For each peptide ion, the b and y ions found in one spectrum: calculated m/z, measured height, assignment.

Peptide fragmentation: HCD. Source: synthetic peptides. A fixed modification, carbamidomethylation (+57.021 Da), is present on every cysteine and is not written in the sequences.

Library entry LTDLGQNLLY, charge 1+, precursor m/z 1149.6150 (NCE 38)
(215.139 21) b2
(295.165 4) y2
(330.166 100) b3
(443.250 17) b4
(500.271 12) b5
(628.330 14) b6
(742.373 17) b7
(855.457 5) b8

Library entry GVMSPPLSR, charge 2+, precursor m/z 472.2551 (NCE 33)
(157.097 20) b2
(175.119 76) y1
(236.648 9) y4^2
(262.151 4) y2
(285.174 59) y5^2
(288.138 8) b3
(375.170 2) b4
(375.235 6) y3
(472.288 92) y4
(569.341 100) y5
(656.373 73) y6
(787.413 55) y7

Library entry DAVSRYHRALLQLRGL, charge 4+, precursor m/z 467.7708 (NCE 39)
(132.102 36) y1
(187.071 15) b2
(189.123 5) y2
(345.224 10) y3
(458.309 28) y4
(493.252 5) b8^2
(499.304 6) y12^3
(520.340 3) y9^2
(528.314 50) y13^3
(561.337 100) y14^3
(585.016 23) y15^3
(586.367 22) y5
(588.870 5) y10^2
(670.401 14) y11^2
(699.451 11) y6
(812.535 3) y7
(883.572 6) y8